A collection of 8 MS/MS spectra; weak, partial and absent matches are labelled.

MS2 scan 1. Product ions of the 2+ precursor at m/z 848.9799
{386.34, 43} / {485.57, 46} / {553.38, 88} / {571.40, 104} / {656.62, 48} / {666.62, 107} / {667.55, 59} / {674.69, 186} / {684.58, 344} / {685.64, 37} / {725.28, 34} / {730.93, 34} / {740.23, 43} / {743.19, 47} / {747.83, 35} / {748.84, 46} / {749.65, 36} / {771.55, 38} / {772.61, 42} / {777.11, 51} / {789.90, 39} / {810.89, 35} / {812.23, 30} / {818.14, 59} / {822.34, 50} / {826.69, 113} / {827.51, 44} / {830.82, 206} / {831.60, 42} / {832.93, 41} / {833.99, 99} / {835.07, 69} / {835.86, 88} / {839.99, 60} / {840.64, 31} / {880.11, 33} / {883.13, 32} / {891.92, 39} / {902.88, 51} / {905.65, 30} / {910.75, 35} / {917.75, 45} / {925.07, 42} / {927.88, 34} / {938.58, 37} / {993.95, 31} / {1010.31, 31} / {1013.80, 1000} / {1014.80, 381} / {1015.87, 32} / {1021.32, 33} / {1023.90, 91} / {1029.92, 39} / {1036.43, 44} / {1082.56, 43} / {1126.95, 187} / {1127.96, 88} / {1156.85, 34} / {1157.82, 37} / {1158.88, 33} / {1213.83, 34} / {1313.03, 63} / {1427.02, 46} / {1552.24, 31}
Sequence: SLQELLPEIPLW[Dioxidation]VK
Estimated probability: 35%
Alternatives: none of these 65%
Explained peaks: 553.38: b5-H2O, 571.40: b5, 666.62: b6-H2O, 674.69: y5, 684.58: b6, 685.64: b6 M+1, 910.75: b8, 1013.80: y8, 1014.80: y8 M+1, 1023.90: b9, 1126.95: y9, 1127.96: y9 M+1

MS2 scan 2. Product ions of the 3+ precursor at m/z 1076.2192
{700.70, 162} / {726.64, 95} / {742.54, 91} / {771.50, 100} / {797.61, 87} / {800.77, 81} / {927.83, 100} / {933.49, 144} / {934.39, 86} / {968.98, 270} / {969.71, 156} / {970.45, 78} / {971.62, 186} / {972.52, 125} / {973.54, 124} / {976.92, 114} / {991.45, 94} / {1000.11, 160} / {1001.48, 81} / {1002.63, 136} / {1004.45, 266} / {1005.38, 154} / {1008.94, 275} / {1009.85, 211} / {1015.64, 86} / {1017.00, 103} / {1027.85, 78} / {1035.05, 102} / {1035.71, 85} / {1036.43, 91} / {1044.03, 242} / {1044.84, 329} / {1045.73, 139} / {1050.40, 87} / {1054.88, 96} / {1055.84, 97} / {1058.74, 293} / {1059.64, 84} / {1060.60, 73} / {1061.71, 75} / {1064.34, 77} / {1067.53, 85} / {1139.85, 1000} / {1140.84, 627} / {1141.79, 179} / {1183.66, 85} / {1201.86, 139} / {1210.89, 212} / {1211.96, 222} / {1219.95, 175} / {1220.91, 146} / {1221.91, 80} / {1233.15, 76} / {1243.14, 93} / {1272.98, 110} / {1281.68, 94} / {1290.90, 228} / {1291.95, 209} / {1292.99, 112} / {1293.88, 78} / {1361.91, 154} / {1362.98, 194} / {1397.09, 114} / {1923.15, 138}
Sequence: LETELGVSAATFAAPVAMAGGAAPAEAAPVVEEK as its M+1 isotope
Estimated probability: 90%
Alternatives: n/a
Explained intensity: 43%
Bond coverage: 8 of 33
Source protein: 50S ribosomal protein L7/L12 (SELMODRAFT_28777, D8QZV6)
Position in protein: 23-56
Taxon: Selaginella moellendorffii
Explained peaks: 700.70: y6, 742.54: b7, 771.50: y7, 968.98: y21 2+, 971.62: y9 or b10, 1004.45: y22 2+, 1008.94: b22 2+, 1139.85: y11, 1140.84: y11 M+1, 1201.86: b12-H2O, 1210.89: y12, 1219.95: b12, 1220.91: b12 M+1, 1281.68: y13, 1290.90: b13, 1291.95: b13 M+1, 1361.91: b14 or b30 2+

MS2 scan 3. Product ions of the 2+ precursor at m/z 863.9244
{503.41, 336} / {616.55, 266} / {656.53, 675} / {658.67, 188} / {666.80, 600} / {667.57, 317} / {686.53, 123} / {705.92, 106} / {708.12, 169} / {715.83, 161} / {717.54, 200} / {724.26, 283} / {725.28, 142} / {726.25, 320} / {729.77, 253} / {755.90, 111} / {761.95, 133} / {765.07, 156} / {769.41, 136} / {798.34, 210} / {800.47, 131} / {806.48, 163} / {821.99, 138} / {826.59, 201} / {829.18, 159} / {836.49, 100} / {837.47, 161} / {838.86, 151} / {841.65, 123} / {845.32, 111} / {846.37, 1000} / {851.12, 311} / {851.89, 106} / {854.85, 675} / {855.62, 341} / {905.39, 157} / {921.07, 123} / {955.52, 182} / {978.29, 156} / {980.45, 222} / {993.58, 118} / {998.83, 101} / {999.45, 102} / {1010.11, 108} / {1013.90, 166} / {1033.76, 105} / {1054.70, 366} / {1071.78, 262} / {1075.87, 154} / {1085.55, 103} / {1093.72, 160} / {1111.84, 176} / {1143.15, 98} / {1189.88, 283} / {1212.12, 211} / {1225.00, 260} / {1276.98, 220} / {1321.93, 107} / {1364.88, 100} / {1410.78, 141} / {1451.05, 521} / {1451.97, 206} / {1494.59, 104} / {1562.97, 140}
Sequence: IYSSSDDTELLN[Deamidated]AVAK
Estimated probability: 40%
Alternatives: none of these 60%
Explained peaks: 503.41: y5, 616.55: y6, 726.25: y14 2+, 729.77: y7, 854.85: p-H2O 2+, 998.83: b9, 1093.72: b10-H2O, 1111.84: b10, 1189.88: y11, 1225.00: b11, 1276.98: y12, 1321.93: b12-H2O, 1410.78: b13, 1451.05: y14, 1451.97: y14 M+1, 1562.97: b15-H2O

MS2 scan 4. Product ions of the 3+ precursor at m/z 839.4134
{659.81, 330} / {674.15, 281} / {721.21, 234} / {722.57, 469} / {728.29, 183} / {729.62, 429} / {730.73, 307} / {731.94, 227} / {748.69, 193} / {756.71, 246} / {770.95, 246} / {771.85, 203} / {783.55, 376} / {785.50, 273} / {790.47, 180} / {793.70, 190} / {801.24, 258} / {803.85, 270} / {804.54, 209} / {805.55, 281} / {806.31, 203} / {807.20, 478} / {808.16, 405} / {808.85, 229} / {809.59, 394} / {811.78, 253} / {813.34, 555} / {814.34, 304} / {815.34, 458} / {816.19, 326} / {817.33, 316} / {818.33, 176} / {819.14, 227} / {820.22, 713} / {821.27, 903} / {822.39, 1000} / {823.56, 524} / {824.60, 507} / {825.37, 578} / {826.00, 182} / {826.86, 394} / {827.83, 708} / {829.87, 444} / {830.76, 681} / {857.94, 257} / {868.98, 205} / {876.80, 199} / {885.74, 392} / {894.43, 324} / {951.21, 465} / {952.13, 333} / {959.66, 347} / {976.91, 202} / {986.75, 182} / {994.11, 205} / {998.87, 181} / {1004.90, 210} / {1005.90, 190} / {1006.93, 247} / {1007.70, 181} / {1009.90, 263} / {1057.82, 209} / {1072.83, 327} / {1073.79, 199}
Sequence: QKLEDGGGNLSSQELETPETPTGK as its M+1 isotope
Estimated probability: 85%
Alternatives: none of these 15%
Explained intensity: 13%
Bond coverage: 6 of 23
Source protein: Agenet domain-containing protein (SELMODRAFT_415212, D8RVD7)
Position in protein: 1057-1080
Taxon: Selaginella moellendorffii
Explained peaks: 722.57: b14 2+, 729.62: y7, 785.50: b8, 830.76: y8, 959.66: y9, 1057.82: b20 2+, 1072.83: y10

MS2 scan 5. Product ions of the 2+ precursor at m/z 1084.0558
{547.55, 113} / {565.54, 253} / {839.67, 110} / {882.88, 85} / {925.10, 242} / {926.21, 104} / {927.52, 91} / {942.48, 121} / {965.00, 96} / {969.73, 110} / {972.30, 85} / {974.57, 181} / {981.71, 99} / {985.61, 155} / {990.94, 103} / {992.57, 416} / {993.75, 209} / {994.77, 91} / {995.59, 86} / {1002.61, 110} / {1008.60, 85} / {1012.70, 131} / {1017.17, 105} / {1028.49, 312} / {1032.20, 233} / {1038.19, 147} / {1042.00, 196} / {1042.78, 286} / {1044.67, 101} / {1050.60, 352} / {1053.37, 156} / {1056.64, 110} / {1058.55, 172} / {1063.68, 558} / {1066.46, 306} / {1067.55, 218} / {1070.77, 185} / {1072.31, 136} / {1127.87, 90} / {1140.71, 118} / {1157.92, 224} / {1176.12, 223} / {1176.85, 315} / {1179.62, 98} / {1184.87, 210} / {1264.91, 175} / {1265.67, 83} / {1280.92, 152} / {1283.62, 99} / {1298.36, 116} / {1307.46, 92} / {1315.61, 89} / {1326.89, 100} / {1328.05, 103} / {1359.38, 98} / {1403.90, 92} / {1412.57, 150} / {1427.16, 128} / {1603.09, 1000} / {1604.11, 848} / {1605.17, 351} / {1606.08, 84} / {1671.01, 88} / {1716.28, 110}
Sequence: no confident match

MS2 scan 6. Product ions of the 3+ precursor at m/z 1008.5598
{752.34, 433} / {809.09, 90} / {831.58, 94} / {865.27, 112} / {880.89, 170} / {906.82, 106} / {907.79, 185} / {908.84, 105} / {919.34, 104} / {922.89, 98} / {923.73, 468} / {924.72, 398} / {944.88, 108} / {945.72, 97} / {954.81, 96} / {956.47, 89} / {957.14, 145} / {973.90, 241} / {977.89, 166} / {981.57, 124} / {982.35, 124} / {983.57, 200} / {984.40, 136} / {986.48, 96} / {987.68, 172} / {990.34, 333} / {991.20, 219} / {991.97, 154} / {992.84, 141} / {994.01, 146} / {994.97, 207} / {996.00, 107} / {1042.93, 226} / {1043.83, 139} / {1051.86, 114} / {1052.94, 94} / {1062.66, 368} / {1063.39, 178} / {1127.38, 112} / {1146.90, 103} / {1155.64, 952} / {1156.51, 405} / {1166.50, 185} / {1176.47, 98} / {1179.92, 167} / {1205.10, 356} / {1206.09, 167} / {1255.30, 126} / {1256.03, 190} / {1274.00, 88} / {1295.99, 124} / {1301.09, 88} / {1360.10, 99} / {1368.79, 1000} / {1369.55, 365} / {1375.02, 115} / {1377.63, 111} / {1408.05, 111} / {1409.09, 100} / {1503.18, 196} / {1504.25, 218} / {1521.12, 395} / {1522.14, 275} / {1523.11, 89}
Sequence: GVLDETVGEGTHVLIPLLQ[Deamidated]KPYIFDIR
Estimated probability: 85%
Alternatives: none of these 15%
Explained intensity: 35%
Bond coverage: 10 of 26
Source protein: Prohibitin (SELMODRAFT_144735, D8QQF5)
Position in protein: 48-74
Taxon: Selaginella moellendorffii
Explained peaks: 922.89: b18 2+, 923.73: y7, 1051.86: y8, 1052.94: y8 M+1, 1062.66: y18 2+, 1127.38: y19 2+, 1155.64: y20 2+, 1256.03: y22 2+, 1368.79: b25 2+, 1408.05: b14, 1409.09: b14 M+1, 1504.25: y12, 1521.12: b15, 1522.14: b15 M+1

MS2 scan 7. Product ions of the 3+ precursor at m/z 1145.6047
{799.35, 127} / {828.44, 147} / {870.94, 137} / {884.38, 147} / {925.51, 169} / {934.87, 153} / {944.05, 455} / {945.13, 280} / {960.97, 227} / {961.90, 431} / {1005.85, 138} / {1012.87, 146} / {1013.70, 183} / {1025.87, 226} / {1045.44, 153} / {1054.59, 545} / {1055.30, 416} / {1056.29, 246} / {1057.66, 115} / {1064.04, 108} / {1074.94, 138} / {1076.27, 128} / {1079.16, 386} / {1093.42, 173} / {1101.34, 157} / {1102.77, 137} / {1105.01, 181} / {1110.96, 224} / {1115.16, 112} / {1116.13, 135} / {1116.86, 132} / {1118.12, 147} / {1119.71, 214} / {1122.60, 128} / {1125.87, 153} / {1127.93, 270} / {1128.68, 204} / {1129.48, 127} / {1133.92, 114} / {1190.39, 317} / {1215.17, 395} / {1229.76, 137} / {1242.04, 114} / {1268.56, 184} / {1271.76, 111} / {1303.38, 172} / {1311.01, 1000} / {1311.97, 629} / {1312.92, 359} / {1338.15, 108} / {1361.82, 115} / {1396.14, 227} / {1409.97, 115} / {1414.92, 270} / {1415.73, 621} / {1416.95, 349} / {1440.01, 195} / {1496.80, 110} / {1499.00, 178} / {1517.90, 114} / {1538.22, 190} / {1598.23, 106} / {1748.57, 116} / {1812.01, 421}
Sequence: AEGEDIVEDVQAAAVVGLTASVPTDPIAVLVEEK
Estimated probability: 60%
Alternatives: none of these 40%
Explained peaks: 925.51: b19-H2O 2+, 1013.70: b21 2+, 1054.59: y21 2+, 1057.66: b10, 1102.77: b23-H2O 2+, 1125.87: y23 2+, 1311.01: y12, 1311.97: y12 M+1, 1409.97: b29 2+ or y13, 1496.80: y14

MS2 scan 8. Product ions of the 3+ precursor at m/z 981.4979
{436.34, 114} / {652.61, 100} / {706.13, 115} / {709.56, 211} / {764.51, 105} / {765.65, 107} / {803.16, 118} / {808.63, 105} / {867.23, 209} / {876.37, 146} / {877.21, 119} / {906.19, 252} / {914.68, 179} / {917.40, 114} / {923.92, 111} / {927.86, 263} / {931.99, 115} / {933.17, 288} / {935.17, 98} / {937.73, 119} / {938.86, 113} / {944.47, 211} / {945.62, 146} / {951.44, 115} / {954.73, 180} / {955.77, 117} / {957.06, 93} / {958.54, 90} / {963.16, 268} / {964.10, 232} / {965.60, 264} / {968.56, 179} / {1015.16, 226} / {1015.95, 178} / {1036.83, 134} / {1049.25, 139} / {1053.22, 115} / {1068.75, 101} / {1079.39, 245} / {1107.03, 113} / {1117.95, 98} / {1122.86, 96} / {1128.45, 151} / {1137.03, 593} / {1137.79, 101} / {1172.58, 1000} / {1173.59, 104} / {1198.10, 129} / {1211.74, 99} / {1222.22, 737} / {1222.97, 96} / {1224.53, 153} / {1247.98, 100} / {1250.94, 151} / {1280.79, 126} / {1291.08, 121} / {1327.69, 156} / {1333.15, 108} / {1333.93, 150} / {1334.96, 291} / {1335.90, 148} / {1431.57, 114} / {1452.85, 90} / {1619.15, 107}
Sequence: EPSSVVADEPVVDQ[Deamidated]PAATLVEVPEQHAK
Estimated probability: 70%
Alternatives: none of these 30%
Explained peaks: 709.56: y6, 808.63: y7, 914.68: b9, 917.40: y17 2+, 937.73: y8, 1015.16: y19 2+, 1036.83: y9, 1117.95: b22 2+, 1137.03: y21 2+, 1172.58: y22 2+, 1222.22: y23 2+, 1250.94: y11, 1619.15: y15

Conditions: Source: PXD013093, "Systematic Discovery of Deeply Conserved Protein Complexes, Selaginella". organism=Selaginella moellendorffii. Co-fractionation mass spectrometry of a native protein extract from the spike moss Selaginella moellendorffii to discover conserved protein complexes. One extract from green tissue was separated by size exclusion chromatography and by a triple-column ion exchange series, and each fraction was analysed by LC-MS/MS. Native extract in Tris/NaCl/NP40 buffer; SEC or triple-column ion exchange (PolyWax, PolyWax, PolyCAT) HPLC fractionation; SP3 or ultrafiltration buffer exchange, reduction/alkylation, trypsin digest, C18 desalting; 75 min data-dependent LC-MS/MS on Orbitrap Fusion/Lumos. Peptides were generated by digestion with trypsin. Data were collected on Orbitrap Fusion Lumos. Expect fragment mass errors of up to 0.5 m/z.